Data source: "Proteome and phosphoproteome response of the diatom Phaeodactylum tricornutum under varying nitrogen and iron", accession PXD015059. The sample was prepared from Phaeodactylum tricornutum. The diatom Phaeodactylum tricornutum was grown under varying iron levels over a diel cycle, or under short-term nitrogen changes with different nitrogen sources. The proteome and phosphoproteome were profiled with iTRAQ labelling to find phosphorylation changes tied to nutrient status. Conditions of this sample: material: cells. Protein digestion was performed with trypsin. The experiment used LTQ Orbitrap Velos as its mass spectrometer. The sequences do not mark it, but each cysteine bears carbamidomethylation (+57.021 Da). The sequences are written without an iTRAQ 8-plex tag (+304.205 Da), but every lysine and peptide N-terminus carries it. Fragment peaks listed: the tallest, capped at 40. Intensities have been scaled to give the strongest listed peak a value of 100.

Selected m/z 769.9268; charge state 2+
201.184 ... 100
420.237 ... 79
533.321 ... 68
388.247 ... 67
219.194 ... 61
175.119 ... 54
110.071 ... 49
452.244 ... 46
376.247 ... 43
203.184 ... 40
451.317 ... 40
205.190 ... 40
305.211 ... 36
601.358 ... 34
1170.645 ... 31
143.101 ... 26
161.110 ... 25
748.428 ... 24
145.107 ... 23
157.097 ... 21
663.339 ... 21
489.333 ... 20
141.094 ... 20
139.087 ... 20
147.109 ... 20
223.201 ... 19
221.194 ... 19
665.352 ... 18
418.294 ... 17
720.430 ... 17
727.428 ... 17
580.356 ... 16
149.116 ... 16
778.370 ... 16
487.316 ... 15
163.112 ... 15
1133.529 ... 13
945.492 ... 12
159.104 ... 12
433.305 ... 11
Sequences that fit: {"M(+15.99)VNFFEK": 0.90}
Mods: oxidation on M1; Calculated monoisotopic mass: 1537.8424 Da; Cleavages seen: 5 of 6; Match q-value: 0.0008; Source protein: SET domain-containing protein (PHATRDRAFT_42590, B7FNU8); Position in protein: 224-230; Organism: Phaeodactylum tricornutum; Measured neutral mass: 1537.839 Da; Order not shown by the fragments: V2-N3
Fragment assignments: [(452.244, "b(1)"), (451.317, "y(1)"), (305.211, "whole tag"), (601.358, "b(3)-CH4SO"), (748.428, "b(4)-CH4SO"), (665.352, "b(3)"), (727.428, "y(3)"), (580.356, "y(2)"), (487.316, "b(2)-CH4SO"), (433.305, "y(1)-H2O")]